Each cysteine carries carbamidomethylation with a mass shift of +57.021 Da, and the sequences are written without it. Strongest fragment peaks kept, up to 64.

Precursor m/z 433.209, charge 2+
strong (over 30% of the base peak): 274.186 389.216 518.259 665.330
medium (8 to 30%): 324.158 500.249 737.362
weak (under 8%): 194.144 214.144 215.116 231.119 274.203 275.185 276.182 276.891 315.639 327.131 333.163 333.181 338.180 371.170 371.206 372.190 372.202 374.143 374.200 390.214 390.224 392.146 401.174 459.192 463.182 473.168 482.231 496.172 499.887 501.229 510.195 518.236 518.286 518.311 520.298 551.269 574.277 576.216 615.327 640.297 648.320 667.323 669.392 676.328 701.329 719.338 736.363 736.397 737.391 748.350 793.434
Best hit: EAFEDVR (prob. 99%)
Mods: none | Monoisotopic mass: 864.3977 Da | Intensity explained: 70% | Bond coverage: 5 of 6 | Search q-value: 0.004 | Source protein: BPI fold containing family B member 1 (BPIFB1, A0A4X1T1S8) | Protein positions: 201-207 | Protein's organism: Sus scrofa | Order not fixed by the main ion series: V6-R7
Annotation:
  274.186 y2
  389.216 y3
  518.259 y4
  665.330 y5
  333.163 y5++
  736.363 y6
  371.206 y3-H2O
  372.190 y3-NH3
  500.249 y4-H2O
  501.229 y4-NH3
  324.158 y5-H2O++
  719.338 y6-NH3
  459.192 b4-H2O
  392.146 int FED
  463.182 int AFED

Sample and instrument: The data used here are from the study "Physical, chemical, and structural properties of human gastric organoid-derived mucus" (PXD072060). The study's record names Homo sapiens and Sus scrofa domesticus. Mucus proteins digested with S-Trap; nanoLC on a μPAC column (water/80% acetonitrile, 0.1% formic acid, 95 min gradient) with a Vanquish Neo coupled to a timsTOF Pro in PASEF mode. Protease used: trypsin. Acquired on Bruker Daltonics timsTOF series.